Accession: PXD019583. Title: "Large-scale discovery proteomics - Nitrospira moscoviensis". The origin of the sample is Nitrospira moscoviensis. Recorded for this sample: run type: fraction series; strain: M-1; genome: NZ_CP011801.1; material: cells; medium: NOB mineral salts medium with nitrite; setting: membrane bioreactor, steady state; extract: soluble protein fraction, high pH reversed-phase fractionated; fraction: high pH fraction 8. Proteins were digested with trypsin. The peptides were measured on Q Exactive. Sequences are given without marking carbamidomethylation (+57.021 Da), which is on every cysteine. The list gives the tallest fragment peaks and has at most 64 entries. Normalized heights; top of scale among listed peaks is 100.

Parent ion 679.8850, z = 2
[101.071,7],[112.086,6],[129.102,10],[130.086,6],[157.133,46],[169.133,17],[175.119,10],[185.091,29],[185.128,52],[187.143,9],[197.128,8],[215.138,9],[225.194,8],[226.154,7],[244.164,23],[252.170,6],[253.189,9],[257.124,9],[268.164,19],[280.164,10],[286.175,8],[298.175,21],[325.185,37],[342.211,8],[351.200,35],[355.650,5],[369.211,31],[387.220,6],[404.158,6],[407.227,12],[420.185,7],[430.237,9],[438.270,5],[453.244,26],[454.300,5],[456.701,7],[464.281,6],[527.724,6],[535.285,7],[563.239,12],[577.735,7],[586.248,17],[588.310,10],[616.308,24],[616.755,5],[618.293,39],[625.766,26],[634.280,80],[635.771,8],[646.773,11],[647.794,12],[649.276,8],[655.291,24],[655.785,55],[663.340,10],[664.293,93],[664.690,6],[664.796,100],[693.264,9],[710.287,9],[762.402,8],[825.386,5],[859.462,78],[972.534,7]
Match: ALTTLPVQQYPK
ID confidence: secure, 99%
Monoisotopic mass: 1357.7606 Da
Precursor mass error: -3.8 ppm
From protein: Multidrug efflux system protein (NITMOv2_0022, A0A0K2G680)
Location: 29-40
Taxon: Nitrospira moscoviensis
Neutral mass: 1357.755 Da
Identified fragments: 244.164 (y2); 407.227 (y3); 535.285 (y4); 663.340 (y5); 762.402 (y6); 859.462 (y7); 430.237 (y7++); 972.534 (y8); 185.128 (b2); 286.175 (b3); 387.220 (b4); 129.102 (y1-H2O); 130.086 (y1-NH3); 226.154 (y2-H2O); 268.164 (b3-H2O); 369.211 (b4-H2O); 157.133 (a2); 325.185 (int(PVQ)); 420.185 (int(QQY)); 438.270 (int(LPVQ)); 453.244 (int(PVQQ)); 616.308 (int(PVQQY)); 101.071 (Imm-Q)